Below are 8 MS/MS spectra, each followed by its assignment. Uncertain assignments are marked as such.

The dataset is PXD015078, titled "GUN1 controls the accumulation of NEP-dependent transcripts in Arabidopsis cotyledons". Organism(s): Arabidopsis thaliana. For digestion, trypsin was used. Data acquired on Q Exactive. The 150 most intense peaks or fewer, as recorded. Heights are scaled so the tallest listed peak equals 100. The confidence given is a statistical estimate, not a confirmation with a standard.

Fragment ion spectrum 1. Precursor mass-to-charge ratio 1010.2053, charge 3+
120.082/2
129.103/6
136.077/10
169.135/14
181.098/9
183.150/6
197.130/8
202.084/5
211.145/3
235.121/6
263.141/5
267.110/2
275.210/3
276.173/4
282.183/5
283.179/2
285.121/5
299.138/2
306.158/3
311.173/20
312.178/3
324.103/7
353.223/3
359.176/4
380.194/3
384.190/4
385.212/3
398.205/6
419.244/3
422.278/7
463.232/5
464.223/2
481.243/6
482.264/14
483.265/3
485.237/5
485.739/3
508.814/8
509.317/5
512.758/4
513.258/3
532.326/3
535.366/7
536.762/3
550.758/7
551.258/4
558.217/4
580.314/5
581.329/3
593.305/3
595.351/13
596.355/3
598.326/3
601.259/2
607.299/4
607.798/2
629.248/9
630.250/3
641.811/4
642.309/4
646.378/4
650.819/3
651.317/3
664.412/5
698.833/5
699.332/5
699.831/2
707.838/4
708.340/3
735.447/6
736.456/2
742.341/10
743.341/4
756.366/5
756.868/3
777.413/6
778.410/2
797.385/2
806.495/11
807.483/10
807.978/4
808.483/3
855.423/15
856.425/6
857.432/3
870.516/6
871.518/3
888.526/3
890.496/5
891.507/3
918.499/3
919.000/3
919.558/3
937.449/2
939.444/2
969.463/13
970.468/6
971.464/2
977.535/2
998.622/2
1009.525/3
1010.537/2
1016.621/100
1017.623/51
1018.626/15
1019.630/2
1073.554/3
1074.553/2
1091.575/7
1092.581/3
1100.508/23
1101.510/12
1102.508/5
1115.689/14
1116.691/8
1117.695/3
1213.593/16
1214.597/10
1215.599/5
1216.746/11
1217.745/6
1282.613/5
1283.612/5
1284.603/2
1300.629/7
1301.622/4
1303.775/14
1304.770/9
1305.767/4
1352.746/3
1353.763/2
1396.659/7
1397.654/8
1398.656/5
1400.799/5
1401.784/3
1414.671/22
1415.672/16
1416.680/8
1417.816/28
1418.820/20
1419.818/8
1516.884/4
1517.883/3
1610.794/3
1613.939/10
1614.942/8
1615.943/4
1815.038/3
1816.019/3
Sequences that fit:
- YC[Carbamidomethyl]PHALINMISNPVNSTVPIAAEIFKK selected as M+1 [confident]
Measured neutral mass: 3027.594 Da (M+1 peak)
What each peak is:
ion	m/z
y2	275.210
y3	422.278
y4	535.366
y5	664.412
y6	735.447
y9	1016.621
y9++	508.814
y10	1115.689
y11	1216.746
y12	1303.775
y13	1417.816
y14	1516.884
y15	1613.939
y25++	1352.746
b2	324.103
b4	558.217
b5	629.248
b6	742.341
b7	855.423
b8	969.463
b8++	485.237
b9	1100.508
b9++	550.758
b10	1213.593
b10++	607.299
b11	1300.629
b11++	650.819
b12	1414.671
b12++	707.838
b13++	756.366
b14	1610.794
y1-H2O	129.103
y13-NH3	1400.799
b11-H2O	1282.613
b11-H2O++	641.811
b11-NH3++	642.309
b12-H2O	1396.659
b12-NH3	1397.654
b12-H2O++	698.833
b12-NH3++	699.332
b14-NH3++	797.385
a5	601.259
int. PV-CO	169.135
int. PI-CO	183.150
int. PV	197.130
int. SN	202.084
int. PI	211.145
int. PH	235.121
int. FK	276.173
int. PIA	282.183
int. SNP	299.138
int. PHA	306.158
int. NPV	311.173
int. PIAA	353.223
int. INM	359.176
int. STVP	385.212
int. SNPV	398.205
int. PHAL	419.244
int. PIAAE	482.264
int. PHALI	532.326
int. PIAAEI	595.351
int. PVNSTV	598.326
imm. F	120.082
imm. Y	136.077
int. NPV 13C	312.178
int. PIAAE 13C	483.265
b8++ 13C	485.739
y9++ 13C	509.317
b9++ 13C	551.258
int. PIAAEI 13C	596.355
b10++ 13C	607.798
b5 13C	630.250
b11++ 13C	651.317
b12-NH3++ 13C	699.831
b12++ 13C	708.340
y6 13C	736.456
b6 13C	743.341
b13++ 13C	756.868
b7 13C	856.425
b7 13C2	857.432
b8 13C	970.468
b8 13C2	971.464
y9 13C	1017.623
y9 13C2	1018.626
y9 13C3	1019.630
b9 13C	1101.510
b9 13C2	1102.508
y10 13C	1116.691
y10 13C2	1117.695
b10 13C	1214.597
b10 13C2	1215.599
y11 13C	1217.745
b11-H2O 13C	1283.612
b11 13C	1301.622
y12 13C	1304.770
y12 13C2	1305.767
b12-NH3 13C	1398.656
b12 13C	1415.672
b12 13C2	1416.680
y13 13C	1418.820
y13 13C2	1419.818
y14 13C	1517.883
y15 13C	1614.942
y15 13C2	1615.943

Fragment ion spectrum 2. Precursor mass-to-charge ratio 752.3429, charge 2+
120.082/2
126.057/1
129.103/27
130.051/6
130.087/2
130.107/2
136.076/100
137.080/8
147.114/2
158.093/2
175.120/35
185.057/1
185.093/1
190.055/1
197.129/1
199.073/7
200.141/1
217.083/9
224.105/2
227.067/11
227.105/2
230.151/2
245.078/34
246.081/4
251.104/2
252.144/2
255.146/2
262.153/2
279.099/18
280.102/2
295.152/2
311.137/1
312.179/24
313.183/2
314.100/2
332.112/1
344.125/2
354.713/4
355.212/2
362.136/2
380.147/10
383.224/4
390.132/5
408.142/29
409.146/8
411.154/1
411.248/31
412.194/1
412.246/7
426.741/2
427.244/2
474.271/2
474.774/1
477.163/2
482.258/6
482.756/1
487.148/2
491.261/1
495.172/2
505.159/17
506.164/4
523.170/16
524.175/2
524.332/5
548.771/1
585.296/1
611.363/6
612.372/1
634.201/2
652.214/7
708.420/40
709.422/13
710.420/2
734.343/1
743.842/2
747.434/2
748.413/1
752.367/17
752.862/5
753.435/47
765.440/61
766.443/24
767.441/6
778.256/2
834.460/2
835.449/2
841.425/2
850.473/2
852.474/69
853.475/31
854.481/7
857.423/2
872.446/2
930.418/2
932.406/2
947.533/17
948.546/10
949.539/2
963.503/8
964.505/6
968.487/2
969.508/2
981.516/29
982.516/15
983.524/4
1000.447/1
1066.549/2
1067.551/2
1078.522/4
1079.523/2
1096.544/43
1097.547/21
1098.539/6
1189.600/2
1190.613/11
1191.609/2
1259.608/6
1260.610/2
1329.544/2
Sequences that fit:
- [Formyl]-SEYDESGPSIVHR [leaning]
- S[Formyl]EYDESGPSIVHR [doubtful]
The fragments leave the site open.
From protein: Actin-7 (ACT7, P53492)
Species: Arabidopsis thaliana
Measured neutral mass: 1502.671 Da
What each peak is for the leading candidate:
ion	m/z
y1	175.120
y2	312.179
y3	411.248
y4	524.332
y5	611.363
y6	708.420
y6++	354.713
y7	765.440
y7++	383.224
y8	852.474
y8++	426.741
y9	981.516
y9++	491.261
y10	1096.544
y10++	548.771
y11	1259.608
b2	245.078
b3	408.142
b4	523.170
b5	652.214
y1-NH3	158.093
y2-NH3	295.152
y7-H2O	747.434
y7-NH3	748.413
y8-H2O	834.460
y8-NH3	835.449
y9-H2O	963.503
y9-H2O++	482.258
b2-H2O	227.067
b3-H2O	390.132
b4-H2O	505.159
b5-H2O	634.201
b7-H2O	778.256
a2	217.083
a3	380.147
a4	495.172
int. PS	185.093
int. YD-CO	251.104
int. YD	279.099
int. DES-H2O	314.100
int. DES	332.112
imm. Y	136.076
imm. Y 13C	137.080
b2 13C	246.081
int. YD 13C	280.102
y2 13C	313.183
y6++ 13C	355.212
b3 13C	409.146
y8++ 13C	427.244
y9-H2O++ 13C	482.756
b4-H2O 13C	506.164
b4 13C	524.175
y5 13C	612.372
y6 13C	709.422
y6 13C2	710.420
y7 13C	766.443
y7 13C2	767.441
y8 13C	853.475
y8 13C2	854.481
y9-H2O 13C	964.505
y9 13C	982.516
y9 13C2	983.524
y10 13C	1097.547
y11 13C	1260.610

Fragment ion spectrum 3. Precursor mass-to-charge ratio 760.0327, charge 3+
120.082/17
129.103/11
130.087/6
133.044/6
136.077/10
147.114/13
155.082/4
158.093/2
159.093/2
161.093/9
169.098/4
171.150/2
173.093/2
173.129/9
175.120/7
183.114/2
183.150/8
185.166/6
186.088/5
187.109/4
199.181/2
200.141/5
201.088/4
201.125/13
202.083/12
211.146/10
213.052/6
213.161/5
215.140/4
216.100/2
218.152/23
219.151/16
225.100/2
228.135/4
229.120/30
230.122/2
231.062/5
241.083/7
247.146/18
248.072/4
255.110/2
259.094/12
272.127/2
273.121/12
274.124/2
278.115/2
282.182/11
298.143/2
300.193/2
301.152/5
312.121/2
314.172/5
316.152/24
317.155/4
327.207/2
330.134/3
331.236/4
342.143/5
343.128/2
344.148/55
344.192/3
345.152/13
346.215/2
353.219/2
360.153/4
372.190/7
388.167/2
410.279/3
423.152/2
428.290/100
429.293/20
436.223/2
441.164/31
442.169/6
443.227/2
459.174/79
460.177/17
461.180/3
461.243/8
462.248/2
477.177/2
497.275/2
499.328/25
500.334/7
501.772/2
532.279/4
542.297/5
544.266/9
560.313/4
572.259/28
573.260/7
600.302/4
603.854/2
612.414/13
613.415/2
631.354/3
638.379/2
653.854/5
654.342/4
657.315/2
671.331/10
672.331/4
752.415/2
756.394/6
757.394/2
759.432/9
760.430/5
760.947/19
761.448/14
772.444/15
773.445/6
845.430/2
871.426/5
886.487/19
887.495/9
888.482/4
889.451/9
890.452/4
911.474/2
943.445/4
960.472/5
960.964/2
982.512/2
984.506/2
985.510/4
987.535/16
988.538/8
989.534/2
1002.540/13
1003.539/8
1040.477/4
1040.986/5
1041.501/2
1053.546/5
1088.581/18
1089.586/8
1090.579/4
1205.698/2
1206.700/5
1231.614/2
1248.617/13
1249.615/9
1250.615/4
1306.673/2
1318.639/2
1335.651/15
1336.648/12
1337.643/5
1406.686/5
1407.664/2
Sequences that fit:
- [Formyl]-SDLDIVSNASC[Carbamidomethyl]TTNC[Carbamidomethyl]LAPLAK [leaning]
- S[Formyl]DLDIVSNASC[Carbamidomethyl]TTNC[Carbamidomethyl]LAPLAK [doubtful]
The fragments leave the site open.
Measured neutral mass: 2277.076 Da
What each peak is for the leading candidate:
ion	m/z
y1	147.114
y2	218.152
y3	331.236
y4	428.290
y5	499.328
y6	612.414
y7	772.444
y8	886.487
y9	987.535
y10	1088.581
y11	1248.617
y12	1335.651
y13	1406.686
b2	231.062
b3	344.148
b4	459.174
b5	572.259
b6	671.331
b9	943.445
y1-H2O	129.103
y1-NH3	130.087
y2-H2O	200.141
y2-NH3	201.125
y4-H2O	410.279
b2-H2O	213.052
b4-H2O	441.164
a3	316.152
a5	544.266
int. NA-CO	158.093
int. AP	169.098
int. PL-CO	183.150
int. IV-CO	185.166
int. NA	186.088
int. VS	187.109
int. SN	202.083
int. PL	211.146
int. IV	213.161
int. TN	216.100
int. DL	229.120
int. SC[Carbamidomethyl]	248.072
int. SNA-H2O	255.110
int. SNA	273.121
int. C[Carbamidomethyl]L	274.124
int. LAP	282.182
int. IVS	300.193
int. VSN	301.152
int. APLA	353.219
int. SNAS	360.153
int. VSNA	372.190
int. NC[Carbamidomethyl]L	388.167
int. C[Carbamidomethyl]TTN	477.177
imm. C(cam)	133.044
int. DL 13C	230.122
a3 13C	317.155
b3 13C	345.152
y4 13C	429.293
b4-H2O 13C	442.169
b4 13C	460.177
b4 13C2	461.180
y5 13C	500.334
b5 13C	573.260
y6 13C	613.415
b6 13C	672.331
y7 13C	773.445
y8 13C	887.495
y9 13C	988.538
y9 13C2	989.534
y10 13C	1089.586
y11 13C	1249.615
y11 13C2	1250.615
y12 13C	1336.648
y12 13C2	1337.643

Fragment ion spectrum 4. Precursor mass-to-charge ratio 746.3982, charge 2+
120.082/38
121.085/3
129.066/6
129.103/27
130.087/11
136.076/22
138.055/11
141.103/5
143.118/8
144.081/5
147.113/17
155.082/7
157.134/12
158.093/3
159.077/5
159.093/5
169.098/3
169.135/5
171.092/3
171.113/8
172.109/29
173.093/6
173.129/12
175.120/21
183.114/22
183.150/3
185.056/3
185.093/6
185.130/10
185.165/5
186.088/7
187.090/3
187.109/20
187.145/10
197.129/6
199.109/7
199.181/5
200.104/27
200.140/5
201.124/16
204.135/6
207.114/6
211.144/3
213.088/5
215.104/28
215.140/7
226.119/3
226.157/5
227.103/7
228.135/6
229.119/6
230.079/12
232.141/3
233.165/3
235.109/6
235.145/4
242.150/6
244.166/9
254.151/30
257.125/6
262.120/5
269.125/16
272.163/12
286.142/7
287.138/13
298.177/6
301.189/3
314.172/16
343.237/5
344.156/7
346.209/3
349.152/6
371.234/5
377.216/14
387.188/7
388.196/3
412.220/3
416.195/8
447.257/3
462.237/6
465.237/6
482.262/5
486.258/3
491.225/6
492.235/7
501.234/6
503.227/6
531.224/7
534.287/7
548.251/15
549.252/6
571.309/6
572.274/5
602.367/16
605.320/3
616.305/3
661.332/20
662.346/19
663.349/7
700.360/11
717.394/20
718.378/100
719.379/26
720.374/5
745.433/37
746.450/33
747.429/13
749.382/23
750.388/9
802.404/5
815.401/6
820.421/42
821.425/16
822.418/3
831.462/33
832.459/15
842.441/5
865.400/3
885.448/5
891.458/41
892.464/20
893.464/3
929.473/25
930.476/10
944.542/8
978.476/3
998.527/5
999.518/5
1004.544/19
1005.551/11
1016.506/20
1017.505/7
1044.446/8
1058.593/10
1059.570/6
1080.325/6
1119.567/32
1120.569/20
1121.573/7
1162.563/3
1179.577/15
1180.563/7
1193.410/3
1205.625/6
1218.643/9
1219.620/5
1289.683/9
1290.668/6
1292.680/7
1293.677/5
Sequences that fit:
- [Carbamidomethyl]-AASFNIIPSSTGAAK [fairly confident]
Measured neutral mass: 1490.782 Da
What each peak is:
ion	m/z
y1	147.113
y4	346.209
y5	447.257
y6	534.287
y8	718.378
y9	831.462
y10	944.542
y11	1058.593
y13	1292.680
b1	129.066
b2	200.104
b3	287.138
b5	548.251
b6	661.332
y1-H2O	129.103
y1-NH3	130.087
y2-H2O	200.140
y2-NH3	201.124
y3-NH3	272.163
y8-H2O	700.360
b3-H2O	269.125
b4-H2O	416.195
b5-NH3	531.224
a2	172.109
int. IPS	298.177
int. SFN	349.152
int. SFNI	462.237
int. PSSTGA	501.234
imm. F	120.082
imm. F 13C	121.085
b5 13C	549.252
y8 13C	719.379
y9 13C	832.459
y13 13C	1293.677

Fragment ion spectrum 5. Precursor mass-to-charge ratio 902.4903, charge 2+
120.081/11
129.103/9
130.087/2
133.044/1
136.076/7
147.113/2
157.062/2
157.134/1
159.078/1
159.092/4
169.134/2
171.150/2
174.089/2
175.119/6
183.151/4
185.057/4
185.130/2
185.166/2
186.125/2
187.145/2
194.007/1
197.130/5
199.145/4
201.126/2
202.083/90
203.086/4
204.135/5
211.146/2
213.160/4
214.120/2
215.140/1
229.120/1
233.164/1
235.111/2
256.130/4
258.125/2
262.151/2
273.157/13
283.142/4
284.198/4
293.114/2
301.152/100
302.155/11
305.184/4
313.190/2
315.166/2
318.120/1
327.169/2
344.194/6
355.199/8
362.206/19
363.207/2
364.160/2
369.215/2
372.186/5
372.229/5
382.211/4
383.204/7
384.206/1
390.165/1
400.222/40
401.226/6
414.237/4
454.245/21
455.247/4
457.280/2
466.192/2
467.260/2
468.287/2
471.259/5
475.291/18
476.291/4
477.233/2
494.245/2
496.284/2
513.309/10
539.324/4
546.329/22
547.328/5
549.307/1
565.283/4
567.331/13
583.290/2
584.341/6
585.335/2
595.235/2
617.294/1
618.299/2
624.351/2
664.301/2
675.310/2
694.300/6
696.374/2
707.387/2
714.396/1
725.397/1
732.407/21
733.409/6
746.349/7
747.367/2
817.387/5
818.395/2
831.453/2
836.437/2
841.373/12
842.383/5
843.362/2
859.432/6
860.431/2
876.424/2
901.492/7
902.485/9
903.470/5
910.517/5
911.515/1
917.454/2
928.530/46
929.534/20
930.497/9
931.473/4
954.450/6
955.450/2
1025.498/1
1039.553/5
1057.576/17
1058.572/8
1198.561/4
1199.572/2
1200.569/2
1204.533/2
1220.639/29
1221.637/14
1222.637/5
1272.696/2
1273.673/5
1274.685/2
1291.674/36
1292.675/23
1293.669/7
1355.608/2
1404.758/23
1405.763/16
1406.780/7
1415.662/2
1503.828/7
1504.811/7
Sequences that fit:
- SNVVIAYEPVWAIGTGK [confident]
From protein: Triosephosphate isomerase, cytosolic (CTIMC, P48491)
Species: Arabidopsis thaliana
Measured neutral mass: 1802.966 Da
Specificity: one end was not made by the enzyme
What each peak is:
ion	m/z
y1	147.113
y2	204.135
y3	305.184
y4	362.206
y5	475.291
y6	546.329
y7	732.407
y9	928.530
y10	1057.576
y11	1220.639
y12	1291.674
y13	1404.758
y14	1503.828
b2	202.083
b3	301.152
b4	400.222
b5	513.309
b6	584.341
y1-H2O	129.103
y1-NH3	130.087
y2-H2O	186.125
y4-H2O	344.194
y5-H2O	457.280
y7-H2O	714.396
y9-H2O	910.517
y10-H2O	1039.553
y12-H2O	1273.673
b2-NH3	185.057
b3-H2O	283.142
b4-H2O	382.211
b5-NH3	496.284
b8-NH3	859.432
a2	174.089
a3	273.157
a4	372.229
parent++	902.485
int. IA-CO	157.134
int. GT	159.078
int. PV-CO	169.134
int. VV-CO	171.150
int. IA	185.130
int. VI-CO	185.166
int. PV	197.130
int. VV	199.145
int. VI	213.160
int. NV	214.120
int. AY	235.111
int. WA	258.125
int. VIA	284.198
int. YE	293.114
int. NVV	313.190
int. YEP	390.165
int. PVWA	454.245
int. IAYE	477.233
int. PVWAI	567.331
int. PVWAIG	624.351
imm. Y	136.076
imm. W	159.092
b2 13C	203.086
b3 13C	302.155
y4 13C	363.207
b4 13C	401.226
int. PVWA 13C	455.247
y5 13C	476.291
y6 13C	547.328
y7 13C	733.409
b8-NH3 13C	860.431
y9-H2O 13C	911.515
y9 13C	929.534
y10 13C	1058.572
y11 13C	1221.637
y11 13C2	1222.637
y12-H2O 13C	1274.685
y12 13C	1292.675
y12 13C2	1293.669
y13 13C	1405.763

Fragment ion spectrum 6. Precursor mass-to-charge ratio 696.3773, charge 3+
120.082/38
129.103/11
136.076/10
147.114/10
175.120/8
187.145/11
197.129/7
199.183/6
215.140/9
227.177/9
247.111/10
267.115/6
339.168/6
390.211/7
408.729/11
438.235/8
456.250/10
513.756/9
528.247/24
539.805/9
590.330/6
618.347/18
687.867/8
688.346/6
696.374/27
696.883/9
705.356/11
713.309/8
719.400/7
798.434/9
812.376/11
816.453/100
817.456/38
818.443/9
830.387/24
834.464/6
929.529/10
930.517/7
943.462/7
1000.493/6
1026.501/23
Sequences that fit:
- LTGAGGGGC[Carbamidomethyl]VLTLLPTGTVVDK selected as M+1 [fairly confident]
Measured neutral mass: 2086.110 Da (M+1 peak)
What each peak is:
ion	m/z
y1	147.114
y6	618.347
y7	719.400
y8	816.453
y8++	408.729
y9	929.529
b2	215.140
b10	830.387
b11	943.462
y1-H2O	129.103
y8-H2O	798.434
b2-H2O	197.129
b9-H2O	713.309
b10-H2O	812.376
b12-H2O	1026.501
a2	187.145
int. LL-CO	199.183
int. LL	227.177
int. PTGTV	456.250
y8 13C	817.456

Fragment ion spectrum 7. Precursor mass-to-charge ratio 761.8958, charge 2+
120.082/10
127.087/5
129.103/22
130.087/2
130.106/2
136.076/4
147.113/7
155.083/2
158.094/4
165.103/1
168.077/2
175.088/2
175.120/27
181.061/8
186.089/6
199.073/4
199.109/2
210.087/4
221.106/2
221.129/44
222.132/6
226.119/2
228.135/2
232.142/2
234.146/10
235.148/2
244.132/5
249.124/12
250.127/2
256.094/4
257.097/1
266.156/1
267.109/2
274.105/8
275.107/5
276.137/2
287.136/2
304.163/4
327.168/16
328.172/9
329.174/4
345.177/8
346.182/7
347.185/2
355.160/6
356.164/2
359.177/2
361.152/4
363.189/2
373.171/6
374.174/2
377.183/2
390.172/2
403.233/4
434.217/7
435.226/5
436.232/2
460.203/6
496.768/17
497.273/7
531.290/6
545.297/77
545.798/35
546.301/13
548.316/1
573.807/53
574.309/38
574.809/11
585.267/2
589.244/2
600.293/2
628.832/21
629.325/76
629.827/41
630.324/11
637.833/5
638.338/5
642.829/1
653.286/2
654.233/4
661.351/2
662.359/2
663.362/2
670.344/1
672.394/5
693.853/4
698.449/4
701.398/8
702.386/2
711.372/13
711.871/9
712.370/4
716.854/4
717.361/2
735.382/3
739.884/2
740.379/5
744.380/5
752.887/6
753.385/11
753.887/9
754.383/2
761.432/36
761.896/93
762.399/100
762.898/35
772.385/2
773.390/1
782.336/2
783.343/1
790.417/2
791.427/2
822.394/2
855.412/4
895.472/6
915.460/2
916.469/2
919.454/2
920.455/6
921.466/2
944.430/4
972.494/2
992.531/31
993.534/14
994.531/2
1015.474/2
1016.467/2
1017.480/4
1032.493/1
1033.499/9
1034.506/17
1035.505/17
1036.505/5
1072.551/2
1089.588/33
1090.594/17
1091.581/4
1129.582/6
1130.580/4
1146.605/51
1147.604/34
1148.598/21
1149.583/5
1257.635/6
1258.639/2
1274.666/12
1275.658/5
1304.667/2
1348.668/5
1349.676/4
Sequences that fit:
- TFQGPPH[Carbamidomethyl]GIQVER [leaning]
Measured neutral mass: 1521.777 Da
What each peak is:
ion	m/z
y1	175.120
y2	304.163
y3	403.233
y4	531.290
y6	701.398
y7	895.472
y8	992.531
y8++	496.768
y9	1089.588
y9++	545.297
y10	1146.605
y10++	573.807
y11	1274.666
y11++	637.833
y12++	711.372
b2	249.124
b3	377.183
b7	822.394
b12	1348.668
y1-NH3	158.094
y2-NH3	287.136
y9-NH3	1072.551
y10-NH3	1129.582
y11-NH3	1257.635
y11-H2O++	628.832
y11-NH3++	629.325
b3-H2O	359.177
a2	221.129
parent-H2O++	752.887
parent-NH3++	753.385
parent++	761.896
int. GP-CO	127.087
int. GP	155.083
int. QG	186.089
int. QV	228.135
int. FQ	276.137
imm. F	120.082
a2 13C	222.132
b2 13C	250.127
y8++ 13C	497.273
y9++ 13C	545.798
y9++ 13C2	546.301
y10++ 13C	574.309
y10++ 13C2	574.809
y11-NH3++ 13C	629.827
y11-NH3++ 13C2	630.324
y11++ 13C	638.338
y12++ 13C	711.871
y12++ 13C2	712.370
parent-NH3++ 13C	753.887
parent-NH3++ 13C2	754.383
parent++ 13C	762.399
parent++ 13C2	762.898
y8 13C	993.534
y8 13C2	994.531
y9 13C	1090.594
y10-NH3 13C	1130.580
y10 13C	1147.604
y10 13C2	1148.598
y11-NH3 13C	1258.639
b12 13C	1349.676

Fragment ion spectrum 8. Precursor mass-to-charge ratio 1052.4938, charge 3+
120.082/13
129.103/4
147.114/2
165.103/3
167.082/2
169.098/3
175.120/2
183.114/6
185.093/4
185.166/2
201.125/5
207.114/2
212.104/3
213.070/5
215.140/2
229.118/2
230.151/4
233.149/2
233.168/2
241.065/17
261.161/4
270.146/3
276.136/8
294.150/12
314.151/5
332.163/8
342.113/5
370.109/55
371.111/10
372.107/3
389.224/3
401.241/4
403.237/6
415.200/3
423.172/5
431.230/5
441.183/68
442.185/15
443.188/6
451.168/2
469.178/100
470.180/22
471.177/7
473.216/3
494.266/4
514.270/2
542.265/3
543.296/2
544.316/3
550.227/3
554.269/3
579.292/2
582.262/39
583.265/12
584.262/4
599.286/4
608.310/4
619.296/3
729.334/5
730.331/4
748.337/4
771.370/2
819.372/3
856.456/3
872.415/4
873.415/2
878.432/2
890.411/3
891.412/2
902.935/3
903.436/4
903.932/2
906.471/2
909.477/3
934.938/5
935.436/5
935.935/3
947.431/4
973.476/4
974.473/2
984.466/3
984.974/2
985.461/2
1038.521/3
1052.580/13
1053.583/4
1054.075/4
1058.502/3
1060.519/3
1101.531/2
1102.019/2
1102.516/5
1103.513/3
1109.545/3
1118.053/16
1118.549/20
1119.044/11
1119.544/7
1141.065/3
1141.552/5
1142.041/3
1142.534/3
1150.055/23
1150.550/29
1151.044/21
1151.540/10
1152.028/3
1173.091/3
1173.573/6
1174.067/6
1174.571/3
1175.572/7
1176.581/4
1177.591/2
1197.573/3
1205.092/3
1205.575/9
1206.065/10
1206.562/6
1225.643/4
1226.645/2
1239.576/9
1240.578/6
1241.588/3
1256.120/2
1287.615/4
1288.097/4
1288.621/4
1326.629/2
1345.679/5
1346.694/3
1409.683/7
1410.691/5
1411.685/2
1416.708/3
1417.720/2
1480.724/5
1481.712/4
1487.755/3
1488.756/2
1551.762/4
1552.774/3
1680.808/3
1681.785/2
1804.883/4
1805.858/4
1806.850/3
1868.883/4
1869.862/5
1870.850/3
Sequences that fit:
- C[Pyro-carbamidomethyl]PEVLFQPSFVGMEAAGIHETTYNSIM[Oxidation]K [leaning]
Measured neutral mass: 3154.460 Da
What each peak is:
ion	m/z
y1	147.114
y2	294.150
y4	494.266
y5	608.310
y6	771.370
y7	872.415
y8	973.476
y9	1102.516
y10	1239.576
y12	1409.683
y13	1480.724
y14	1551.762
y15	1680.808
y17	1868.883
y17++	934.938
y18++	984.466
y20++	1101.531
y21++	1150.055
b2	241.065
b3	370.109
b4	469.178
b5	582.262
b6	729.334
b11	1287.615
y1-H2O	129.103
y2-CH4SO	230.151
y3-H2O	389.224
y5-CH4SO	544.316
y8-CH4SO	909.477
y9-CH4SO	1038.521
y10-CH4SO	1175.572
y12-CH4SO	1345.679
y14-CH4SO	1487.755
y17-CH4SO++	902.935
y21-CH4SO++	1118.053
y21-NH3++	1141.552
y22-NH3++	1205.575
b4-H2O	451.168
b12-H2O	1326.629
a2	213.070
a3	342.113
a4	441.183
a5	554.269
int. PS-H2O	167.082
int. SI-H2O	183.114
int. PS	185.093
int. SI	201.125
int. EV	229.118
int. LF-CO	233.168
int. LF	261.161
int. FQ	276.136
int. PSF-H2O	314.151
int. PSF	332.163
int. PSFV	431.230
int. PSFVGM	619.296
imm. F	120.082
b3 13C	371.111
a4 13C	442.185
a4 13C2	443.188
b4 13C	470.180
b5 13C	583.265
b6 13C	730.331
y7 13C	873.415
y17-CH4SO++ 13C	903.436
y17-CH4SO++ 13C2	903.932
y17++ 13C	935.436
y17++ 13C2	935.935
y8 13C	974.473
y18++ 13C	984.974
y9 13C	1103.513
y21-CH4SO++ 13C	1118.549
y21-CH4SO++ 13C2	1119.044
y21-CH4SO++ 13C3	1119.544
y21++ 13C	1150.550
y21++ 13C2	1151.044
y21++ 13C3	1151.540
y10-CH4SO 13C	1176.581
y10-CH4SO 13C2	1177.591
y10 13C	1240.578
y10 13C2	1241.588
b11 13C	1288.621
y12-CH4SO 13C	1346.694
y12 13C	1410.691
y12 13C2	1411.685
y14-CH4SO 13C	1488.756
y14 13C	1552.774